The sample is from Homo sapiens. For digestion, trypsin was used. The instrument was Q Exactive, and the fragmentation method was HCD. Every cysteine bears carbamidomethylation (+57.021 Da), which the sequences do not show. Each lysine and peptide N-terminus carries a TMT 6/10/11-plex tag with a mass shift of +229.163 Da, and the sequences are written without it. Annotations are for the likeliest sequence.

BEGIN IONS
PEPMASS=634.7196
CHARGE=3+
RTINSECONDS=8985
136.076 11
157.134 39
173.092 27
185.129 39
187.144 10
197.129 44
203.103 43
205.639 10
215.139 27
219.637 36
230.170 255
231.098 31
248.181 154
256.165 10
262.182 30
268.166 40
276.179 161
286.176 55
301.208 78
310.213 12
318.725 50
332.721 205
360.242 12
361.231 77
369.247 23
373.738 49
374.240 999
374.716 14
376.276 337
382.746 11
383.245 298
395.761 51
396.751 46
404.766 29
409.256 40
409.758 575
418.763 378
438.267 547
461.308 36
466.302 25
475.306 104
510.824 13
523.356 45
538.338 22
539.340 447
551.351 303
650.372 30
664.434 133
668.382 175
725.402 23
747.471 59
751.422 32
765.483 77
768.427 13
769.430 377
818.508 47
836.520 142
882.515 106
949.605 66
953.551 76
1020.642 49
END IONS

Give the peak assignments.
376.276 y1 +K | 539.340 y2 +Y | 668.382 y3 +E | 769.430 y4 +T | 882.515 y5 +I | 953.551 y6 +A | 301.208 b1 +A | 438.267 b2 +H | 219.637 b2++ | 551.351 b3 +I | 276.179 b3++ | 664.434 b4 +L | 332.721 b4++ | 765.483 b5 +T | 383.245 b5++ | 836.520 b6 +A | 418.763 b6++ | 949.605 b7 +L | 475.306 b7++ | 1020.642 b8 +A | 510.824 b8++ | 650.372 y3-H2O | 751.422 y4-H2O | 747.471 b5-H2O | 374.240 b5-H2O++ | 818.508 b6-H2O | 409.758 b6-H2O++ | 466.302 b7-H2O++ | 523.356 a3 | 157.134 int AL-CO | 173.092 int TA | 185.129 int AL | 187.144 int LT-CO | 197.129 int LT-H2O | 203.103 int TE-CO | 215.139 int LT | 231.098 int TE | 256.165 int ALA | 268.166 int LTA-H2O | 286.176 int LTA | 369.247 int ALAI | 136.076 immonium Y | 230.170 cleaved tag

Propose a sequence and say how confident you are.
AHILTALAITEYK
Certainty: 99%
Competing matches: none in contention

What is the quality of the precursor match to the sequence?
Against the calculated m/z of 634.7203, the error is -1.2 ppm.